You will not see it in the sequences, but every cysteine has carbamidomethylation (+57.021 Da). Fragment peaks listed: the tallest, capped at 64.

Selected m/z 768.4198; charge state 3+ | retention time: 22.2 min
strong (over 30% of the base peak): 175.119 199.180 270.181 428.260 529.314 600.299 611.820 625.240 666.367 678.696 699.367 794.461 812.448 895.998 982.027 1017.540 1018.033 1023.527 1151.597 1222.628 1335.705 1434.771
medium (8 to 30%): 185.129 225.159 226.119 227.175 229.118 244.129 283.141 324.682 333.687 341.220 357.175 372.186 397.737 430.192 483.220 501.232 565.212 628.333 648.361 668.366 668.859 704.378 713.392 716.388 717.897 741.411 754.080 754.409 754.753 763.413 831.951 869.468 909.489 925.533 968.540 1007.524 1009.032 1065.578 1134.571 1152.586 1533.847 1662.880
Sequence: (carb)-IIAGDKEVVIAQNDKHTGPVR [almost certain]
Chemical formula: C99H167N31O32; Mass error: -0.8 ppm; Bonds covered: 17 of 20; Species: Homo sapiens; Measured neutral mass: 2302.238 Da; Order not fixed by the main ion series: G4-D5, G18-V20
Fragment ions: 175.119: y(1), 185.129: int. IA, 229.118: int. EV, 244.129: int. DK, 270.181: b(2), 324.682: y(6)-H2O++, 333.687: y(6)++, 341.220: b(3), 357.175: int. IAGD, 372.186: int. AGDK, 397.737: y(7)++, 428.260: y(4), 430.192: int. GDKE, 529.314: y(5), 611.820: y(11)++, 648.361: y(6)-H2O, 666.367: y(6), 668.366: y(12)++, 678.696: y(19)+++, 716.388: y(20)+++, 717.897: y(13)++, 794.461: y(7), 831.951: y(15)++, 869.468: b(8), 895.998: y(16)++, 909.489: y(8), 968.540: b(9), 982.027: y(18)++, 1009.032: y(19)-NH3++, 1017.540: y(19)++, 1018.033: y(19)++ iso1, 1023.527: y(9), 1065.578: y(20)-NH3++, 1134.571: y(10)-NH3, 1151.597: y(10), 1222.628: y(11), 1335.705: y(12), 1434.771: y(13), 1533.847: y(14), 1662.880: y(15)

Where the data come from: The analysed material came from Homo sapiens. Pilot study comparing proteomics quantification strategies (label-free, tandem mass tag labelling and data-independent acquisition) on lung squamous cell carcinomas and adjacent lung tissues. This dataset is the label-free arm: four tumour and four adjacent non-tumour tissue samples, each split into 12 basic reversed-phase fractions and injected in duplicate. Conditions of this sample: material: lung tissue; clinical group: lung squamous cell carcinoma tumor; method: label-free LC-MS/MS, Q Exactive, basic reversed-phase fractionation; fraction: bRPLC fraction 02. Protease: trypsin. Fragmentation by HCD.